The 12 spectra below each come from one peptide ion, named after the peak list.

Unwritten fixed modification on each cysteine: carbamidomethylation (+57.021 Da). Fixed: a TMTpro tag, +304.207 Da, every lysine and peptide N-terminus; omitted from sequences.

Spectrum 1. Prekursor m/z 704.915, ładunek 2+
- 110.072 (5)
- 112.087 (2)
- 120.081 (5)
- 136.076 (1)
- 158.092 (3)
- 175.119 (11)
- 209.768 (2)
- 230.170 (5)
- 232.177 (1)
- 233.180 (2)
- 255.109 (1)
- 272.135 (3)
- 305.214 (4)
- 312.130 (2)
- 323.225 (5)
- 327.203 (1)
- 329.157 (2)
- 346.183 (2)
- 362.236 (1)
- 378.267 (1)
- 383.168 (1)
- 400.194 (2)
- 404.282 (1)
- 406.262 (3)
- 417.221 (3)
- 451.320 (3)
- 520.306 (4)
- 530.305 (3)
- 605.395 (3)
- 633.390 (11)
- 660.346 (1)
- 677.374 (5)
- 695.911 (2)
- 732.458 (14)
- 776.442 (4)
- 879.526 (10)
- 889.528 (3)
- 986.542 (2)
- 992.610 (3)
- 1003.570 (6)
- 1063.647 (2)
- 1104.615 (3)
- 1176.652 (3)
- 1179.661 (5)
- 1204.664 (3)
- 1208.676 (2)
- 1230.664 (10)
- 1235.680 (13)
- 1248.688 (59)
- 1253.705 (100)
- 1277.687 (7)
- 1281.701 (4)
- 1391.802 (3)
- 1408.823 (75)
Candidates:
1. TNLVFLAGNR (high)
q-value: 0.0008
Ion assignments: immonium R-NH3 at 112.087 | immonium F at 120.081 | y1-NH3 at 158.092 | y1 at 175.119 | y2-NH3 at 272.135 | whole tag at 305.214 | internal NLV at 327.203 | y3-NH3 at 329.157 | y3 at 346.183 | a1 at 378.267 | y4-NH3 at 400.194 | b1 at 406.262 | y4 at 417.221 | b2 at 520.306 | y5 at 530.305 | a3 at 605.395 | b3 at 633.390 | y6-NH3 at 660.346 | y6 at 677.374 | prec-H2O²⁺ at 695.911 | b4 at 732.458 | y7 at 776.442 | b5 at 879.526 | y8 at 889.528 | y9-NH3 at 986.542 | b6 at 992.610 | y9 at 1003.570 | b7 at 1063.647 | prec at 1408.823

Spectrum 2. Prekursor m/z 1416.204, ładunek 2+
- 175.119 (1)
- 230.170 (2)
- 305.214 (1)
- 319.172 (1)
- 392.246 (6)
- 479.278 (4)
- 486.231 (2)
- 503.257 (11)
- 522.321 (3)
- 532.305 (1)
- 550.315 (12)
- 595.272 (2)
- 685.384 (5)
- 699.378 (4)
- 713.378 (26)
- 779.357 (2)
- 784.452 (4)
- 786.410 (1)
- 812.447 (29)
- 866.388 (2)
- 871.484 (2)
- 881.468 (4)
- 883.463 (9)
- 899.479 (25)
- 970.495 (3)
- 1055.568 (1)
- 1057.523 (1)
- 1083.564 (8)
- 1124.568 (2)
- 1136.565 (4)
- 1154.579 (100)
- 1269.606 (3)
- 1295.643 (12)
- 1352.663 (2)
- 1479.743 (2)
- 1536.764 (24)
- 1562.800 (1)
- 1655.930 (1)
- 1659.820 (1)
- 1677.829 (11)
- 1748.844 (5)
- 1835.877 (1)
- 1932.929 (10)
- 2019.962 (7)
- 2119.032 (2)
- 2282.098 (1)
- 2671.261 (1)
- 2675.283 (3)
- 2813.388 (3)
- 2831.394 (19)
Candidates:
1. SSAYVSPSPDGPLDPSSPSPVPSGSR (high)
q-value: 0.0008
Ion assignments: y1 at 175.119 | whole tag at 305.214 | y3 at 319.172 | b1 at 392.246 | b2 at 479.278 | y5-NH3 at 486.231 | y5 at 503.257 | a3 at 522.321 | b3-H2O at 532.305 | b3 at 550.315 | internal PDGPLD at 595.272 | a4 at 685.384 | y7 at 699.378 | b4 at 713.378 | a5 at 784.452 | y8 at 786.410 | b5 at 812.447 | a6 at 871.484 | b6-H2O at 881.468 | y9 at 883.463 | b6 at 899.479 | y10 at 970.495 | a8 at 1055.568 | y11 at 1057.523 | b8 at 1083.564 | y12-H2O at 1136.565 | y12 at 1154.579 | y13 at 1269.606 | b10 at 1295.643 | b11 at 1352.663 | y15 at 1479.743 | y16 at 1536.764 | b13 at 1562.800 | b14-H2O at 1659.820 | b14 at 1677.829 | y18 at 1748.844 | y19 at 1835.877 | y20 at 1932.929 | y21 at 2019.962 | y22 at 2119.032 | y23 at 2282.098 | prec at 2831.394

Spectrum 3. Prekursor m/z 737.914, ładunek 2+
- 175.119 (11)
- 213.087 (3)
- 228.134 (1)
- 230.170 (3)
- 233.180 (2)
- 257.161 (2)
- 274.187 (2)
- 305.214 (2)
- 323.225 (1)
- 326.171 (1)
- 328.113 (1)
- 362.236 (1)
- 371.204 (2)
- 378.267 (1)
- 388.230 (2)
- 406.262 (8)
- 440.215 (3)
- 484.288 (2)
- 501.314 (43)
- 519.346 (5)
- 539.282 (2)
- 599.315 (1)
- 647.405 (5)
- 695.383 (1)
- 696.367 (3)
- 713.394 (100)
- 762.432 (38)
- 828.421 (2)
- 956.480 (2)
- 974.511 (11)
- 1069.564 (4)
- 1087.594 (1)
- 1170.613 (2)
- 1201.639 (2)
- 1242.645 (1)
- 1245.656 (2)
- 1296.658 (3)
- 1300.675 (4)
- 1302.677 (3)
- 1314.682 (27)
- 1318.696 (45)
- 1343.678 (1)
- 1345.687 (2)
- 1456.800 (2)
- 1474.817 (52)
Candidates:
1. TLQDPDLNVR (high)
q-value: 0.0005
Ion assignments: y1 at 175.119 | internal DP at 213.087 | internal LN at 228.134 | y2-NH3 at 257.161 | y2 at 274.187 | whole tag at 305.214 | internal PDL at 326.171 | internal DPD at 328.113 | y3-NH3 at 371.204 | a1 at 378.267 | y3 at 388.230 | b1 at 406.262 | internal PDLN at 440.215 | y4-NH3 at 484.288 | y4 at 501.314 | b2 at 519.346 | internal PDLNV at 539.282 | y5-NH3 at 599.315 | b3 at 647.405 | y6-H2O at 695.383 | y6-NH3 at 696.367 | y6 at 713.394 | b4 at 762.432 | y7 at 828.421 | y8 at 956.480 | b6 at 974.511 | y9 at 1069.564 | b7 at 1087.594 | b8 at 1201.639 | prec at 1474.817

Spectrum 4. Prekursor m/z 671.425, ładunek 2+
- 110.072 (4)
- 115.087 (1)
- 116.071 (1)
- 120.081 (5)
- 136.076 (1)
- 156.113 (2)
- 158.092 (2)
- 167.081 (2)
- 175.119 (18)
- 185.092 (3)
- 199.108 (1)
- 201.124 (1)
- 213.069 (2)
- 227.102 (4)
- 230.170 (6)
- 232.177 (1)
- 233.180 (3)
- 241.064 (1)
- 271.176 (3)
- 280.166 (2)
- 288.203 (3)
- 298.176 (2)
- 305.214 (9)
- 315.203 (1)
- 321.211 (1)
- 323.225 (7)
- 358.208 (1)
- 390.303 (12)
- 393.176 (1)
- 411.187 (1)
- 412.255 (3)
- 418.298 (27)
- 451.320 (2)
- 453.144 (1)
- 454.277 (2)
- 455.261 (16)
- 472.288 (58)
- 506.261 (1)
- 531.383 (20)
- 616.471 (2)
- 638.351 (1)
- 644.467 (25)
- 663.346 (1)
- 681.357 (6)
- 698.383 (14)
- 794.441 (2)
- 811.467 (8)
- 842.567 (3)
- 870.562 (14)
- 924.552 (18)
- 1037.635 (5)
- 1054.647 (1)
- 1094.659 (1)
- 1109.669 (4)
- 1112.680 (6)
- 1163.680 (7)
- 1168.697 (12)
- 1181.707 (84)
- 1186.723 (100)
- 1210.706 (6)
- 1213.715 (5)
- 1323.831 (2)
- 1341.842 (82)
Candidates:
1. IILPEPSIR (high)
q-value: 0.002
Ion assignments: y1-NH3 at 158.092 | y1 at 175.119 | y2-NH3 at 271.176 | internal PSI-H2O at 280.166 | y2 at 288.203 | internal PSI at 298.176 | whole tag at 305.214 | y3-NH3 at 358.208 | a1 at 390.303 | internal PEPS at 411.187 | b1 at 418.298 | y4-H2O at 454.277 | y4-NH3 at 455.261 | y4 at 472.288 | b2 at 531.383 | a3 at 616.471 | b3 at 644.467 | y6-NH3 at 681.357 | y6 at 698.383 | y7-NH3 at 794.441 | y7 at 811.467 | a5 at 842.567 | b5 at 870.562 | y8 at 924.552 | b7 at 1054.647 | prec at 1341.842

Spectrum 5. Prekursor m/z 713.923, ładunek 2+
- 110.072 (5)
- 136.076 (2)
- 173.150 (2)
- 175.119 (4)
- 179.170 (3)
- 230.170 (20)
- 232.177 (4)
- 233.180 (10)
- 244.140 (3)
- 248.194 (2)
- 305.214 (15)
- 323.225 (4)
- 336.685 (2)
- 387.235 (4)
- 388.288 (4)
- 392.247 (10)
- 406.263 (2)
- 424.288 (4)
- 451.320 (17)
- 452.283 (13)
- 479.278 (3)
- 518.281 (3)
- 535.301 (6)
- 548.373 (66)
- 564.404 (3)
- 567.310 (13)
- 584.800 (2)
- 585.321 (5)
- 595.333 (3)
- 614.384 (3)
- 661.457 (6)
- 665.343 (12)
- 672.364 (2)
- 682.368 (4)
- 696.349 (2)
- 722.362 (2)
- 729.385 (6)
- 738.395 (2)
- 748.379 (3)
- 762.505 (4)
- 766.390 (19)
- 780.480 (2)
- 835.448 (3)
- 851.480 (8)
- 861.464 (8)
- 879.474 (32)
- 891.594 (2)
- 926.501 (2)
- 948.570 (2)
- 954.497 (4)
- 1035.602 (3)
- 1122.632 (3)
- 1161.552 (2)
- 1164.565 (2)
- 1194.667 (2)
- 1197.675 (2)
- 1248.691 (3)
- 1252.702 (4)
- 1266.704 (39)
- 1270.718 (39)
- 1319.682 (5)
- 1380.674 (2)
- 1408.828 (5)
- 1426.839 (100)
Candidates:
1. SSGETLPK (high)
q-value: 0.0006
Ion assignments: whole tag at 305.214 | b1 at 392.247 | y1 at 451.320 | b2 at 479.278 | y2 at 548.373 | y3 at 661.457 | b4 at 665.343 | a5 at 738.395 | b5-H2O at 748.379 | y4 at 762.505 | b5 at 766.390 | a6 at 851.480 | b6-H2O at 861.464 | b6 at 879.474 | y6 at 948.570 | y7 at 1035.602 | prec at 1426.839

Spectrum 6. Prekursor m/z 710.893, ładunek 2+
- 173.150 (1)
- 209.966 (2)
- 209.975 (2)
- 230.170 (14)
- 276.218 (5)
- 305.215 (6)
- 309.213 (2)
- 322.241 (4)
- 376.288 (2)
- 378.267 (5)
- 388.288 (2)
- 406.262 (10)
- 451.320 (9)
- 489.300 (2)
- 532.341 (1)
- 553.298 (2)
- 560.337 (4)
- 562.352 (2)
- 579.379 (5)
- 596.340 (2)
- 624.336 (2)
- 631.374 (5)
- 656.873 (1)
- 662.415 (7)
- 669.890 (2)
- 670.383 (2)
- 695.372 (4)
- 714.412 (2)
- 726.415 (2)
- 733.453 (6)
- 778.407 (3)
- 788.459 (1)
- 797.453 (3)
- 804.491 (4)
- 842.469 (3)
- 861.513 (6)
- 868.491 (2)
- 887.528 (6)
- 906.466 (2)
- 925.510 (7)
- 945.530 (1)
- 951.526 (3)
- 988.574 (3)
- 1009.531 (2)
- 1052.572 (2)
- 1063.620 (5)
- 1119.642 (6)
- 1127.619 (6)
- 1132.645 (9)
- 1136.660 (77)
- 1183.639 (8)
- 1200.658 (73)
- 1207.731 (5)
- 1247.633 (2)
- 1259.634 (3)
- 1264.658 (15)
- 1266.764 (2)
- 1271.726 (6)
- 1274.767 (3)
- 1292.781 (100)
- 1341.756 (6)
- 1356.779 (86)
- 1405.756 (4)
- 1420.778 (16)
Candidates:
1. TM[Oxidation]AAM[Oxidation]QK (fairly high)
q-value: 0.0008
Ion assignments: whole tag at 305.215 | a1 at 378.267 | b1 at 406.262 | y1 at 451.320 | b2-CH4SO at 489.300 | b2 at 553.298 | b3-CH4SO at 560.337 | y2-NH3 at 562.352 | y2 at 579.379 | a3 at 596.340 | b3 at 624.336 | b4-CH4SO at 631.374 | y3-CH4SO at 662.415 | b4 at 695.372 | y3 at 726.415 | y4-CH4SO at 733.453 | b5-CH4SO at 778.407 | y4 at 797.453 | y5-CH4SO at 804.491 | y5 at 868.491 | b6-CH4SO at 906.466 | y6-CH4SO at 951.526 | prec at 1420.778

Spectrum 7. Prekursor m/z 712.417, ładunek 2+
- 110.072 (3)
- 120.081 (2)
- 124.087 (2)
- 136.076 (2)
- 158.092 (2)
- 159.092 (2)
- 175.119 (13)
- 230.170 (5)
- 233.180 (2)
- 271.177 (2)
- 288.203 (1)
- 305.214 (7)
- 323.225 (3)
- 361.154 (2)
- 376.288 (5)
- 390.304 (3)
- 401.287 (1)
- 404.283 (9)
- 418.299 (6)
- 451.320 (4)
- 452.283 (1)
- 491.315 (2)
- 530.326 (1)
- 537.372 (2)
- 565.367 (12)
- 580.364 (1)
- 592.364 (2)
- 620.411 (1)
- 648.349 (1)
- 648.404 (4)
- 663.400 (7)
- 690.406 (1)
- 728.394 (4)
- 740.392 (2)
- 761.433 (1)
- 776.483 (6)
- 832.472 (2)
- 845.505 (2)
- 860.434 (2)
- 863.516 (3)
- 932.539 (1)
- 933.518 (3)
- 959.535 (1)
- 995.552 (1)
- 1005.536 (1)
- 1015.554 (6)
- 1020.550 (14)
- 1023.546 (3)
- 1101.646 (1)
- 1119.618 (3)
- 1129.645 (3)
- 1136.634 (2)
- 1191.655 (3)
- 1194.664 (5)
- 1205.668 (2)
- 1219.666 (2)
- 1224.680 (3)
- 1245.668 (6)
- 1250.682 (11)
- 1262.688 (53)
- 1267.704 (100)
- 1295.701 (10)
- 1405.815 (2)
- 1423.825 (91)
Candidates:
1. VSTALSCLLR (high)
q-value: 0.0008
Ion assignments: y1-NH3 at 158.092 | y1 at 175.119 | y2-NH3 at 271.177 | y2 at 288.203 | whole tag at 305.214 | a1 at 376.288 | y3 at 401.287 | b1 at 404.283 | b2 at 491.315 | b3 at 592.364 | y5 at 648.349 | b4 at 663.400 | y6 at 761.433 | b5 at 776.483 | y7 at 832.472 | b6-H2O at 845.505 | b6 at 863.516 | y8 at 933.518 | a7 at 995.552 | b7-H2O at 1005.536 | y9 at 1020.550 | b7 at 1023.546 | b8 at 1136.634 | prec at 1423.825

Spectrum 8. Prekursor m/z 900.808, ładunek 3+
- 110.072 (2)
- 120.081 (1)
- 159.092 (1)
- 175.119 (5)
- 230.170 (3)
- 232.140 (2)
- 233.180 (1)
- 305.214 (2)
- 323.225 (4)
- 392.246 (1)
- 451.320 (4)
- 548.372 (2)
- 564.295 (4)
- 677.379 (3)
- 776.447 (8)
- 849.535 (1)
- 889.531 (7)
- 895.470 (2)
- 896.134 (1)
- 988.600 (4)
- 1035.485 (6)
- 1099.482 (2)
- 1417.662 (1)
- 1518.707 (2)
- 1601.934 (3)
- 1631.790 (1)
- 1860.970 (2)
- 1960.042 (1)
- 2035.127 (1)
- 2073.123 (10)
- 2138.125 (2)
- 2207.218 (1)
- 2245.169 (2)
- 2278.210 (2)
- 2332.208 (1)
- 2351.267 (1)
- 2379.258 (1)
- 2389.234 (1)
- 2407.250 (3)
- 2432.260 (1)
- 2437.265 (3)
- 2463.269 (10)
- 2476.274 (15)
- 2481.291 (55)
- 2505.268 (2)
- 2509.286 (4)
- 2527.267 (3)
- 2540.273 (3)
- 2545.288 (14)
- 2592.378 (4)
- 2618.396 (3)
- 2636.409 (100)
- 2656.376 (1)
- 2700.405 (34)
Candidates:
1. SGDLVIVLTGWRPGSGYTNTM[Oxidation]R (fairly high)
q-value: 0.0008
Ion assignments: immonium W at 159.092 | y1 at 175.119 | whole tag at 305.214 | b1 at 392.246 | b3 at 564.295 | b4 at 677.379 | b5 at 776.447 | b6 at 889.531 | b7 at 988.600 | y10-CH4SO at 1035.485 | y10 at 1099.482 | b12 at 1601.934 | y17-CH4SO at 1860.970 | y18-CH4SO at 1960.042 | y19-CH4SO at 2073.123 | y21-CH4SO at 2245.169 | b19 at 2278.210 | a20 at 2351.267 | b20 at 2379.258 | b21-NH3 at 2509.286 | prec at 2700.405

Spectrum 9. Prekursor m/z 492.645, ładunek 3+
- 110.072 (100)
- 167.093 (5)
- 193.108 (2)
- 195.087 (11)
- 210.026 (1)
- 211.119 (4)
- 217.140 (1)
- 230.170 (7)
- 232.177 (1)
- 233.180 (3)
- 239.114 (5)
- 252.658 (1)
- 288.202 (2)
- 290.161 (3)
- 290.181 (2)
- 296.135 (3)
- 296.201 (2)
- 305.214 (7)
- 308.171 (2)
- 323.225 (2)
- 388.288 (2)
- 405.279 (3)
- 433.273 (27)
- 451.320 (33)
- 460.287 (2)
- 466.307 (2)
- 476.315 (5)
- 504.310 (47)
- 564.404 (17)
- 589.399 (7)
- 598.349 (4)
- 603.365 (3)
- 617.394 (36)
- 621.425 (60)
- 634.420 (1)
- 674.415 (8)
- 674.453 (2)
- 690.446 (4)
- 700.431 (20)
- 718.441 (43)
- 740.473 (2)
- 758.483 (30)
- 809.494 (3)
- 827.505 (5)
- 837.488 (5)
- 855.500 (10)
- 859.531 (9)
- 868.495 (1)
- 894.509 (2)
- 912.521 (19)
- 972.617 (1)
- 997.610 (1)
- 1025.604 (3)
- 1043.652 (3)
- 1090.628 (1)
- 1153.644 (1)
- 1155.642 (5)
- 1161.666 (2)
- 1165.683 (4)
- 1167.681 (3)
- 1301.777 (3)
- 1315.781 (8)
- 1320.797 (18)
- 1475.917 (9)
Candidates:
1. QALTHGLK (high)
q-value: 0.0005
Ion assignments: immonium H at 110.072 | internal HG-CO at 167.093 | internal HG at 195.087 | internal TH-CO at 211.119 | internal TH at 239.114 | internal THG at 296.135 | whole tag at 305.214 | internal HGL at 308.171 | a1 at 405.279 | b1 at 433.273 | y1 at 451.320 | a2 at 476.315 | b2 at 504.310 | y2 at 564.404 | a3 at 589.399 | b3 at 617.394 | y3 at 621.425 | a4 at 690.446 | b4-H2O at 700.431 | b4 at 718.441 | y4-H2O at 740.473 | y4 at 758.483 | a5 at 827.505 | b5-H2O at 837.488 | b5 at 855.500 | y5 at 859.531 | b6-H2O at 894.509 | b6 at 912.521 | y6 at 972.617 | a7 at 997.610 | b7 at 1025.604 | y7 at 1043.652 | prec at 1475.917

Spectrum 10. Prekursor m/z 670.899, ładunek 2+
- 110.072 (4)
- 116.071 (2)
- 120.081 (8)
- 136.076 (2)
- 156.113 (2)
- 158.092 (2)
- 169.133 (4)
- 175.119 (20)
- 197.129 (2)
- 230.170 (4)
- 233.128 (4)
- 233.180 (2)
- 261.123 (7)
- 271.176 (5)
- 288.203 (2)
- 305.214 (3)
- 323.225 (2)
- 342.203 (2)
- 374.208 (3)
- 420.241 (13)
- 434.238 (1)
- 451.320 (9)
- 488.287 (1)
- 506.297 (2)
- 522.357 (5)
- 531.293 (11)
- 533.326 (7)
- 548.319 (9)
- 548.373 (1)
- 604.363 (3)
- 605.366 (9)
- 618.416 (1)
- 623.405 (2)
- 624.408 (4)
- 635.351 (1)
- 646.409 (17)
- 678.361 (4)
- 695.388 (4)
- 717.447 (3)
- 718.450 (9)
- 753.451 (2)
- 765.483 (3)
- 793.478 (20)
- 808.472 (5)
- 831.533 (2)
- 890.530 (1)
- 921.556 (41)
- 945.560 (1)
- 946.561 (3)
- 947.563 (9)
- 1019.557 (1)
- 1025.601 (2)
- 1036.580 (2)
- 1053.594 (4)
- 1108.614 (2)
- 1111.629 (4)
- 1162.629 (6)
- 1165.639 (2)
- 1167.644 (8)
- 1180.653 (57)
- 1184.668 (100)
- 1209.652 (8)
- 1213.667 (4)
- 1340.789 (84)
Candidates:
1. DILFPYIR (high)
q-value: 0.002
Ion assignments: immonium F at 120.081 | immonium Y at 136.076 | y1-NH3 at 158.092 | y1 at 175.119 | y2-NH3 at 271.176 | y2 at 288.203 | whole tag at 305.214 | internal PYI at 374.208 | b1 at 420.241 | y3-NH3 at 434.238 | y4-NH3 at 531.293 | b2 at 533.326 | y4 at 548.319 | a3 at 618.416 | b3 at 646.409 | y5-NH3 at 678.361 | y5 at 695.388 | a4 at 765.483 | b4 at 793.478 | y6 at 808.472 | b5 at 890.530 | y7 at 921.556 | a6 at 1025.601 | b6 at 1053.594 | prec at 1340.789

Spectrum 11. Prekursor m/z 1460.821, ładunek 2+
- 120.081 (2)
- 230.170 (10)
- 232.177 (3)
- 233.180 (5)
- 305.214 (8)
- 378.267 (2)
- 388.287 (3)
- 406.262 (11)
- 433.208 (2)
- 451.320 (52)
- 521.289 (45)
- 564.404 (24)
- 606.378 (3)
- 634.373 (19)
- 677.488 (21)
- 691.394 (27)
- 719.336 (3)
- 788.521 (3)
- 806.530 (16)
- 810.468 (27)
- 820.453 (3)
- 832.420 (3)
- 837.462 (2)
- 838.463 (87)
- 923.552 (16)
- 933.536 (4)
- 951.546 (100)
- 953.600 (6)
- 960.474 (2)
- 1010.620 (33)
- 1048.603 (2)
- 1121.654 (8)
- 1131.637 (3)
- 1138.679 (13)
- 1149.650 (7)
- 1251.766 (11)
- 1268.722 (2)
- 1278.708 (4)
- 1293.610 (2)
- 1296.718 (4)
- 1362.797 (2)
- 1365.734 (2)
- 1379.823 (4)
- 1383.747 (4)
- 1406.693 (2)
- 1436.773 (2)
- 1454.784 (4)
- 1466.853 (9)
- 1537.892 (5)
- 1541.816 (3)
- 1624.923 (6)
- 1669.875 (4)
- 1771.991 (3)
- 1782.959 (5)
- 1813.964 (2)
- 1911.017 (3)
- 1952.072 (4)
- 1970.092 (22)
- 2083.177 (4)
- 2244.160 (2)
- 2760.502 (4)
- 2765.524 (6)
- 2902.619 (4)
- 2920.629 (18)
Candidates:
1. TDLGFLPTFSASQLQGFELLK (high)
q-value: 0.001
Ion assignments: immonium F at 120.081 | whole tag at 305.214 | a1 at 378.267 | b1 at 406.262 | internal DLGF at 433.208 | y1 at 451.320 | b2 at 521.289 | y2 at 564.404 | a3 at 606.378 | b3 at 634.373 | y3 at 677.488 | b4 at 691.394 | y4-H2O at 788.521 | y4 at 806.530 | a5 at 810.468 | b5-H2O at 820.453 | b5 at 838.463 | a6 at 923.552 | b6-H2O at 933.536 | b6 at 951.546 | y5 at 953.600 | y6 at 1010.620 | b7 at 1048.603 | y7-NH3 at 1121.654 | b8-H2O at 1131.637 | y7 at 1138.679 | b8 at 1149.650 | y8 at 1251.766 | a9 at 1268.722 | b9-H2O at 1278.708 | b9 at 1296.718 | y9-NH3 at 1362.797 | b10-H2O at 1365.734 | y9 at 1379.823 | b10 at 1383.747 | b11-H2O at 1436.773 | b11 at 1454.784 | y10 at 1466.853 | y11 at 1537.892 | b12 at 1541.816 | y12 at 1624.923 | b13 at 1669.875 | y13 at 1771.991 | b14 at 1782.959 | b15 at 1911.017 | y15-H2O at 1952.072 | y15 at 1970.092 | y16 at 2083.177 | b18 at 2244.160 | prec at 2920.629

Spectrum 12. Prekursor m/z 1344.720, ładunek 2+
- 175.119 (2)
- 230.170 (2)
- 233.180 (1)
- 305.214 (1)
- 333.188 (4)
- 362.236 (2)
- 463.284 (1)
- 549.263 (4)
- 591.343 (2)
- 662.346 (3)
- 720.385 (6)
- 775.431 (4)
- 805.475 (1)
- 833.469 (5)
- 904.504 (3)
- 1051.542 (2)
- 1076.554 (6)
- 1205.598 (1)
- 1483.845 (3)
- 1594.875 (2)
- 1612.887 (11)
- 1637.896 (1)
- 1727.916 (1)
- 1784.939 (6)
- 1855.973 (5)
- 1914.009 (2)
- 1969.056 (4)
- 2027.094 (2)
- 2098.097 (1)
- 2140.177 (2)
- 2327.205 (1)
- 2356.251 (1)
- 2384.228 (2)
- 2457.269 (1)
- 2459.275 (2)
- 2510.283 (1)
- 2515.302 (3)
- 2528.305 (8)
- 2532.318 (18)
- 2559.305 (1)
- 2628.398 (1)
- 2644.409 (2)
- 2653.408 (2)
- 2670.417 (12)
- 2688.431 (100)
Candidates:
1. GTQEIAGDEKFEIISEGTR (high)
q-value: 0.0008
Ion assignments: y1 at 175.119 | whole tag at 305.214 | y3 at 333.188 | b1 at 362.236 | b2 at 463.284 | y5 at 549.263 | b3 at 591.343 | y6 at 662.346 | b4 at 720.385 | y7 at 775.431 | a5 at 805.475 | b5 at 833.469 | b6 at 904.504 | y9 at 1051.542 | b8 at 1076.554 | b9 at 1205.598 | y10 at 1483.845 | y11-H2O at 1594.875 | y11 at 1612.887 | b10 at 1637.896 | y12 at 1727.916 | y14 at 1855.973 | b12 at 1914.009 | y15 at 1969.056 | b13 at 2027.094 | y16 at 2098.097 | b14 at 2140.177 | y18 at 2327.205 | b16 at 2356.251 | prec at 2688.431

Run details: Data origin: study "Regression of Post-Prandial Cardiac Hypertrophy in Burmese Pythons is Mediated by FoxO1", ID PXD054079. The sample was prepared from Python bivittatus. Digestion: trypsin. Instrument of acquisition: Q Exactive HF-X. Note that fragments of known charge are reported as if singly charged.